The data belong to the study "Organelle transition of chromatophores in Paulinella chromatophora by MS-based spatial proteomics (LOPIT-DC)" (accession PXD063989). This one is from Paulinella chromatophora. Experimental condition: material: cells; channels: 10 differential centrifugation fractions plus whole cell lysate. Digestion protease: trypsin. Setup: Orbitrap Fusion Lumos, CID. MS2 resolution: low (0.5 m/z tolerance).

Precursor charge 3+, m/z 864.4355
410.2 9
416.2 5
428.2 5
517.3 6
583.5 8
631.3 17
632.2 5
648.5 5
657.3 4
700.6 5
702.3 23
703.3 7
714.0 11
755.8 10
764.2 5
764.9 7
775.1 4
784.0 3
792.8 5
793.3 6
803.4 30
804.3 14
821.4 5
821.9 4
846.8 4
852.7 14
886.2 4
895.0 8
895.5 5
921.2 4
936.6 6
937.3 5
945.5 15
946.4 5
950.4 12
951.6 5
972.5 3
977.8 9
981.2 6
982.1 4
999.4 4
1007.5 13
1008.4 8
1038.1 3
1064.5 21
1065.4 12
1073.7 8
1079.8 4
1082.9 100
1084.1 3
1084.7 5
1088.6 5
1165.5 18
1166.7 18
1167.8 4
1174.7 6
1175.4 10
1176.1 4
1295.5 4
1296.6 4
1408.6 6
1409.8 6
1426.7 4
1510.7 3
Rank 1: ELGQPIIM[+15.9949]HDYITGGFTANTGLAR [confident, 98%]
Molecular formula: C114H179N31O36S
Calculated monoisotopic mass: 2590.2850 Da
Mass error: -0.1 ppm
Matched intensity: 74%
Order not shown by the fragments: E1-L2, G3-Q4, P5-I6, I7-Y11, G21-R24
Labelled peaks:
410.2	b4-H2O
416.2	y4
428.2	b4
517.3	y5
583.5	y12++
631.3	y6
632.2	y6 13C
657.3	b11++
702.3	y7
703.3	y7 13C
714.0	b12++
755.8	b13-NH3++ or b13-H2O++
764.2	b13++
792.8	b14++
803.4	y8
804.3	y8 13C
895.0	b16++
945.5	b17++
950.4	y9
951.6	y9 13C
977.8	y18++
1007.5	y10
1008.4	y10 13C
1038.1	b19++
1064.5	y11
1065.4	y11 13C
1082.9	y20++
1088.6	b20++
1165.5	y12
1175.4	y22++
1295.5	b11-H2O
1296.6	b11-NH3
1408.6	b12-H2O
1409.8	b12-H2O 13C
1426.7	b12
1510.7	b13-NH3